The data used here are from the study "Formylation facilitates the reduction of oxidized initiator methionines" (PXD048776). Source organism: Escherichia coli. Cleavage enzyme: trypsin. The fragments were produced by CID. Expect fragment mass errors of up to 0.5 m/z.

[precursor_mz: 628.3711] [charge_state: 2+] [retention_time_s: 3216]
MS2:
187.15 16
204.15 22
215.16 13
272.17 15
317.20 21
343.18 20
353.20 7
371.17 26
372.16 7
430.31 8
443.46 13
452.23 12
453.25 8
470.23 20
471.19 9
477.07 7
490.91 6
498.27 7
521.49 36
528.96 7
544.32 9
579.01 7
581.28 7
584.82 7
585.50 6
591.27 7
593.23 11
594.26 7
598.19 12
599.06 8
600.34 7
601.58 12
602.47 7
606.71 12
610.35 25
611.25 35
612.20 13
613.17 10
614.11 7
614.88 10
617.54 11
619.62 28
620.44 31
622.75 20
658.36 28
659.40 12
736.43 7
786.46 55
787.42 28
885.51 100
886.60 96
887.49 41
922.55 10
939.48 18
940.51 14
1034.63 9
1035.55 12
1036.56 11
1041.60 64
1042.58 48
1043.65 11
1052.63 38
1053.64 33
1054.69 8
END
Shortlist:
1) TLGVVQNNIIGK [0.99]
Calculated monoisotopic mass: 1254.7296 Da | Bond coverage: 9 of 11 | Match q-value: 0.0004 | Source protein: Putative uric acid sigma-54-dependent transcriptional regulator UacR (uacR, Q46802) | Species: Escherichia coli | Residues the ladder does not order: T1-L2, G11-K12
Annotated peaks: 187.15 is a2, 204.15 is y2, 215.16 is b2, 272.17 is b3, 317.20 is y3, 343.18 is a4, 353.20 is b4-H2O, 371.17 is b4, 372.16 is b4 M+1, 430.31 is y4, 443.46 is y8++, 452.23 is b5-H2O, 470.23 is b5, 471.19 is b5 M+1, 521.49 is y10++, 544.32 is y5, 581.28 is b6-NH3, 619.62 is precursor-H2O++, 658.36 is y6, 659.40 is y6 M+1, 786.46 is y7, 787.42 is y7 M+1, 885.51 is y8, 922.55 is b9-NH3, 939.48 is b9, 1034.63 is b10-H2O, 1035.55 is b10-NH3, 1041.60 is y10, 1042.58 is y10 M+1, 1052.63 is b10